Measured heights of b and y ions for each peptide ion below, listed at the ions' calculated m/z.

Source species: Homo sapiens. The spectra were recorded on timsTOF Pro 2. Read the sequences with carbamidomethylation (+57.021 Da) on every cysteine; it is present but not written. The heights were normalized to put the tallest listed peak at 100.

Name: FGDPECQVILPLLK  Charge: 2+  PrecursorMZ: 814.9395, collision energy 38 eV
260.197 40 y2
320.124 63 b3
470.334 51 y4
546.219 67 b5
583.418 100 y5
696.502 65 y6
706.250 41 b6
795.570 85 y7
834.309 89 b7
923.629 33 y8
933.377 65 b8
1046.461 43 b9
1083.659 45 y9
1159.545 30 b10
1212.702 39 y10
1256.598 37 b11
1309.755 51 y11
1481.803 23 y13

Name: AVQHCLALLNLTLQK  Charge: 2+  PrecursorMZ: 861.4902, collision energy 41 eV
388.255 84 y3
489.303 100 y4
596.261 100 b5
602.387 84 y5
716.430 88 y6
780.382 66 b7
829.514 73 y7
893.466 70 b8
942.598 66 y8
1006.550 50 b9
1013.635 100 y9
1233.677 40 b11
1334.725 67 b12

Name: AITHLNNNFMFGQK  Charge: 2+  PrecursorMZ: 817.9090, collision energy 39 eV
286.176 59 b3
332.193 35 y3
423.235 82 b4
479.261 45 y4
536.319 44 b5
610.302 31 y5
650.362 26 b6
757.370 69 y6
764.405 35 b7
878.448 61 b8
985.456 51 y8
1025.516 100 b9
1099.499 67 y9
1156.557 52 b10
1212.583 19 y10
1303.625 25 b11
1349.642 40 y11
1360.647 12 b12
1563.774 5 y13